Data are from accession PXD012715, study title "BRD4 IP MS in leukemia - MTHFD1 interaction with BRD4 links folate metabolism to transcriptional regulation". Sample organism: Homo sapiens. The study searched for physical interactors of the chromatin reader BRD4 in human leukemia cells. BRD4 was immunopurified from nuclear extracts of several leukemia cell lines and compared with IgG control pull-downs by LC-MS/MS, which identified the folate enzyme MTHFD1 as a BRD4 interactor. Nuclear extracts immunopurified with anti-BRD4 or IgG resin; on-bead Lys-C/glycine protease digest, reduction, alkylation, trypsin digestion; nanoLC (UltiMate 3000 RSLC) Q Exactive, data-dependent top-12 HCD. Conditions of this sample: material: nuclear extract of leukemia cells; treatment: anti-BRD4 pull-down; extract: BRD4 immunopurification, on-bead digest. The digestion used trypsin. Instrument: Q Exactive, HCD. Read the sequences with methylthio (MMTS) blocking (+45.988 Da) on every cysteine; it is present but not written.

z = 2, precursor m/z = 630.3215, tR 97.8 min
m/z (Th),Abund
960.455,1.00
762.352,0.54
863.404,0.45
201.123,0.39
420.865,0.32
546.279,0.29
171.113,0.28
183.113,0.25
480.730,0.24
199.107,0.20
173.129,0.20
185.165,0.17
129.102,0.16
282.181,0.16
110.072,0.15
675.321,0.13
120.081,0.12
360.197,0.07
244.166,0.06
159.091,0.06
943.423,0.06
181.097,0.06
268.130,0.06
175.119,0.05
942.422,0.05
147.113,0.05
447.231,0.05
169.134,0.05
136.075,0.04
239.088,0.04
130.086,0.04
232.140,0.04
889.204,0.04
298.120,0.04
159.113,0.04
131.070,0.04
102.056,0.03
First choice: LSVPTSEWQRG (high, 99%)
Modified residues: none
Calculated mass: 1258.6306 Da
Precursor mass error: -1.7 ppm
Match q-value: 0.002
Peak annotations: {"imm E": 102.056, "imm W": 159.091, "int. PT-28": 171.113, "a2": 173.129, "int. PT-18": 181.097, "b2-18": 183.113, "int. PT": 199.107, "b2": 201.123, "y2": 232.140, "b3-18": 282.181, "y3": 360.197, "y8^2+": 480.730, "y4": 546.279, "y5": 675.321, "y6": 762.352, "y7": 863.404, "y8-17": 943.423, "y8": 960.455}